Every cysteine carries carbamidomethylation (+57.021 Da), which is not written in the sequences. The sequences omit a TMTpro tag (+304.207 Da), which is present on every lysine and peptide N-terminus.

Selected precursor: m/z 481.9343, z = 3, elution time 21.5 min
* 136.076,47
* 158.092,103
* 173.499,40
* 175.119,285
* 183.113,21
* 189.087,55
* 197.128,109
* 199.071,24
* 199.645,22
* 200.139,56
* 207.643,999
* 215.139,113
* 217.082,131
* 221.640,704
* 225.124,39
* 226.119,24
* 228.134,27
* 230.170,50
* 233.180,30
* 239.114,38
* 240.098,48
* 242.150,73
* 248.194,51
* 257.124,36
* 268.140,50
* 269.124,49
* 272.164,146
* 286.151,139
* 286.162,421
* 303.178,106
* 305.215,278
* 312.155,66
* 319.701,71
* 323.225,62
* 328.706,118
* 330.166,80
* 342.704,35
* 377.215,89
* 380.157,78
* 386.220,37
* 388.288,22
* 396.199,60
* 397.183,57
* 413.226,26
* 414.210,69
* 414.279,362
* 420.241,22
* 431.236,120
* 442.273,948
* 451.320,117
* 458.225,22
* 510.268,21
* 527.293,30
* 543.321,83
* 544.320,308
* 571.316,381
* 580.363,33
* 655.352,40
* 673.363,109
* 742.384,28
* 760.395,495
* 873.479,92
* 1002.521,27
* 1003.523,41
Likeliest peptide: HEISELQQR (confident, 99%)
PTMs: only the fixed ones
Cleavages seen: 8 of 8
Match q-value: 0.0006
Source protein: TATA element modulatory factor 1 (Tmf1, A0A0G2JZ48)
Position in protein: 738-746
Taxon: Rattus norvegicus
Observed mass: 1442.781 Da
Order taken from the database: none
Fragment annotation:
442.27 b1
221.64 b1^2
760.40 y6
286.16 b2^2
571.32 b2
414.28 a1
544.32 y4
175.12 y1
305.22 tag ion
286.15 y2-17
217.08 internal SE
431.24 y3
673.36 y5
303.18 y2
158.09 y1-17
873.48 y7
377.22 b4-18^2
543.32 a2
330.17 internal EIS
242.15 internal LQ
414.21 y3-17
312.16 internal EIS-18
189.09 internal SE-28
655.35 y5-18
386.22 b4^2
257.12 internal QQ
342.70 b3^2
527.29 y4-17
742.38 y6-18
1002.52 y8
413.23 y3-18
199.07 internal SE-18
458.23 internal SELQ

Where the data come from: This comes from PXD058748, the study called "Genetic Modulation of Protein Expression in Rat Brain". The sample comes from Rattus norvegicus. Recorded for this sample: material: whole brain. Enzyme: trypsin. Peptides were fragmented with HCD and the spectra were recorded on Orbitrap Fusion.